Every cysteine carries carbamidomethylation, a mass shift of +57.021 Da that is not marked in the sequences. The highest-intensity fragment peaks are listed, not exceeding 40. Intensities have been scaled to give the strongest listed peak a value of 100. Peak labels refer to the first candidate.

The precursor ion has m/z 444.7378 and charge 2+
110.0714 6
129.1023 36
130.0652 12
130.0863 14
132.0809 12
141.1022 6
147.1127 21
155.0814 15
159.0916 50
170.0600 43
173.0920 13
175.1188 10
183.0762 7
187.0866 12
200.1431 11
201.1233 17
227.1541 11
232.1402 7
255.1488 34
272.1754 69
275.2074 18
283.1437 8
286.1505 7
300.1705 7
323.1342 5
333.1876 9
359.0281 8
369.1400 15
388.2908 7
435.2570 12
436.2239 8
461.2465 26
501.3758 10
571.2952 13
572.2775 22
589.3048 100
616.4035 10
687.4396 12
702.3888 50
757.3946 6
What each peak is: 175.1188 [y1 +R]; 232.1402 [y2 +G]; 333.1876 [y3 +T]; 461.2465 [y4 +Q]; 589.3048 [y5 +Q]; 702.3888 [y6 +I]; 300.1705 [b2 +WI]; 571.2952 [y5-H2O]; 572.2775 [y5-NH3]; 286.1505 [y5-H2O++]; 272.1754 [a2]; 436.2239 [precursor-NH3++]; 159.0916 [imm. W]
Suggested sequence: WIQQTGR [0.99]
Modified residues: none
Precursor mass error: -0.3 ppm
Order not fixed by the main ion series: none
Looks chimeric with: EAADLIKK (2+, m/z 444.26): 147.1127 [y1]; 275.2074 [y2]; 388.2908 [y3]; 501.3758 [y4]; 616.4035 [y5]; 687.4396 [y6]

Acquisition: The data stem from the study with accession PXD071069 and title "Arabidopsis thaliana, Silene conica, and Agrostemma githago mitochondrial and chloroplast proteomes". Recorded for this sample: organism: Arabidopsis thaliana; strain: Col-0; material: purified chloroplasts from rosette leaves; time: about 9 weeks after sowing; medium: potting mix, short day (10 h light); extract: PreOmics iST lysis, S-trap tryptic digest. Cleavage enzyme: trypsin. Instrument: Q Exactive HF (fragmentation by HCD).